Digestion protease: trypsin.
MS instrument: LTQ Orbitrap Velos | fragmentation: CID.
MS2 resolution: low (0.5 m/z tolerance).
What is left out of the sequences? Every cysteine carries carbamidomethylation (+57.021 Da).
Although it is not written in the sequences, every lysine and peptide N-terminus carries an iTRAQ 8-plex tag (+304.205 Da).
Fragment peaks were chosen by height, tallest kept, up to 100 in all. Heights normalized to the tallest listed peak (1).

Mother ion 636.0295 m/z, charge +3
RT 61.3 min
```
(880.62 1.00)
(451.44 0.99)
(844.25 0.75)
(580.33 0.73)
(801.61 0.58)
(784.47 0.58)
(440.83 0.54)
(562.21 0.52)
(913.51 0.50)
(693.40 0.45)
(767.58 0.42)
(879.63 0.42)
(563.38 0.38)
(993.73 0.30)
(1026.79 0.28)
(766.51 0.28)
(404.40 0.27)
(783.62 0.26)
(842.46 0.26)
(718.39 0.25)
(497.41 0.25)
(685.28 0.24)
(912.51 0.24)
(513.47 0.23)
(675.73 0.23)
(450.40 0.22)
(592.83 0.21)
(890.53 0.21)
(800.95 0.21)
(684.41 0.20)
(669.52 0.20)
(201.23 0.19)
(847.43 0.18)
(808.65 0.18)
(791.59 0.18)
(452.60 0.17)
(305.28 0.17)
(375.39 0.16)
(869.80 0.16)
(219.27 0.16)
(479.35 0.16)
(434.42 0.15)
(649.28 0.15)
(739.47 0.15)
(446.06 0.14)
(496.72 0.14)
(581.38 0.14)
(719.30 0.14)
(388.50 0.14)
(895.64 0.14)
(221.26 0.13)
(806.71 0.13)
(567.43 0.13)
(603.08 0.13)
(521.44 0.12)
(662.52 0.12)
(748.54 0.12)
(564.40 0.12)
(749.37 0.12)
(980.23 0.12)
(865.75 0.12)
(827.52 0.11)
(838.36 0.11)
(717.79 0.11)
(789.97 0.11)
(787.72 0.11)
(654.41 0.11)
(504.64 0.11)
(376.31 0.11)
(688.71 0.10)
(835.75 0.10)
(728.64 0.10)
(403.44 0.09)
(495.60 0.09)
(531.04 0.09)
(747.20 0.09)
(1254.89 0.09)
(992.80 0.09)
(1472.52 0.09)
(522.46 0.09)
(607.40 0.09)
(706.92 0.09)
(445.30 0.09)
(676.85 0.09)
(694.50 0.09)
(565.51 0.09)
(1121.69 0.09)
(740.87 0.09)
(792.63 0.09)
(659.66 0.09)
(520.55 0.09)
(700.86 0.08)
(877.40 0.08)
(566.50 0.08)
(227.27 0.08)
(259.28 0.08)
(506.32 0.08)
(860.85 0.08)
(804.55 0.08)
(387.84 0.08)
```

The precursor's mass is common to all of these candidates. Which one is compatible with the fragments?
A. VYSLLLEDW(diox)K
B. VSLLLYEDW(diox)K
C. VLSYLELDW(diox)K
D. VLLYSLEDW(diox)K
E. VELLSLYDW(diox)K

A fits best.

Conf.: highly likely
Fragment ions: 451.44 (y(1)+), 669.52 (y(2)+), 784.47 (y(3)+), 913.51 (y(4)+), 404.40 (b(1)+), 567.43 (b(2)+), 654.41 (b(3)+), 767.58 (b(4)+), 880.62 (b(5)+), 440.83 (b(5)++), 993.73 (b(6)+), 497.41 (b(6)++), 562.21 (b(7)++), 728.64 (b(9)++), 434.42 (y(1)-NH3+), 766.51 (y(3)-H2O+), 452.60 (y(1)+ 13C)